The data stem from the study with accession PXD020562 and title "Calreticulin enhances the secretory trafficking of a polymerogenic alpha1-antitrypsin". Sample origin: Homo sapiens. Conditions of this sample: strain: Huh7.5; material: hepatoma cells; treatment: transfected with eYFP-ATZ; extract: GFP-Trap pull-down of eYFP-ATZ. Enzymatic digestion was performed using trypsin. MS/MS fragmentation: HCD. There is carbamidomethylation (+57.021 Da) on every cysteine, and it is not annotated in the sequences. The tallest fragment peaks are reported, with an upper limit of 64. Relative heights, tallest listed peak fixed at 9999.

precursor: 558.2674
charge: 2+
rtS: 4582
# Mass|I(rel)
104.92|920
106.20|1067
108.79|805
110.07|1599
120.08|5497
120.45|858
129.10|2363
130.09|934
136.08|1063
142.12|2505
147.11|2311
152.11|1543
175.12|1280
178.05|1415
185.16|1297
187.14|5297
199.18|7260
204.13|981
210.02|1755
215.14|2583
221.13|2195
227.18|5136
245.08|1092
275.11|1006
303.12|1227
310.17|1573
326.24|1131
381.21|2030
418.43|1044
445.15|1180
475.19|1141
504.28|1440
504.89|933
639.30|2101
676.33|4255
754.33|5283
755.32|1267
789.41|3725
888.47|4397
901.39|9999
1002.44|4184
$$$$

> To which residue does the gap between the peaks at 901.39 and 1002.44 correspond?
Gap 101.05: threonine (T), residue mass 101.05.

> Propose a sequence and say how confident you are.
LTFDEEAYK
Conf.: 99%

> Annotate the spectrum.
120.08 (immonium F), 129.10 (y1-H2O), 130.09 (y1-NH3), 136.08 (immonium Y), 147.11 (y1), 187.14 (a2), 215.14 (b2), 245.08 (DE internal), 310.17 (y2), 381.21 (y3), 445.15 (DEEA internal), 639.30 (y5), 754.33 (y6), 901.39 (y7), 1002.44 (y8)

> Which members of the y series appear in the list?
y1, y2, y3, y5, y6, y7 and y8.